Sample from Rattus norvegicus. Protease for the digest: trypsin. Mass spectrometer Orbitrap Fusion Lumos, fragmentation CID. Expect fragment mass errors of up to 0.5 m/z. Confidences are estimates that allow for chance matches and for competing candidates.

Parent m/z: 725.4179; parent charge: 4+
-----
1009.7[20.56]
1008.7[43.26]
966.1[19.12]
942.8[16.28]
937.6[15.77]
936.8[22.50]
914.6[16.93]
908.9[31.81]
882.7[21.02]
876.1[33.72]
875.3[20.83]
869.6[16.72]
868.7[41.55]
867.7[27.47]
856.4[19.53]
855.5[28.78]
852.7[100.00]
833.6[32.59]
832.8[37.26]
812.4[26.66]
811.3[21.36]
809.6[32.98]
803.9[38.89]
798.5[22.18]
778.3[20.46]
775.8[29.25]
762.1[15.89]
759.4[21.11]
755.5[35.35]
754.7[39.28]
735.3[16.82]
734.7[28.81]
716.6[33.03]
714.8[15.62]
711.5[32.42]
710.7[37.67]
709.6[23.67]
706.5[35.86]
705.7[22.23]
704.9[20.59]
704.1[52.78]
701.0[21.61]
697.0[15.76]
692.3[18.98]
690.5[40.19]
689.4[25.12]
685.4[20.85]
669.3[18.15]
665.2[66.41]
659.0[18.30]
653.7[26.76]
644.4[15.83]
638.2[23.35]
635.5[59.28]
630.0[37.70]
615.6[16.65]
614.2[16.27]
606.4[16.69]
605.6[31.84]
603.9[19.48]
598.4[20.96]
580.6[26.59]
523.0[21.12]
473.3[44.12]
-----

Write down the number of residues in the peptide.
A total of 20 residues.

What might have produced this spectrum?
1. [TMT6plex]-LGVDALGLNIYEHDDK[TMT6plex]LTPK[TMT6plex] (0.99)

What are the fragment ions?
473.3,y2+
852.7,y10++
908.9,y11++
966.1,y12++
685.4,b5+
798.5,b6+
855.5,b7+
598.4,b10++
809.6,b18+++
856.4,b7+ isotope

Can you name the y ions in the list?
y2, y10, y11 and y12.

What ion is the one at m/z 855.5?
The ion at m/z 855.5 is b7+, corresponding to the first 7 residues (LGVDALG), charge 1+.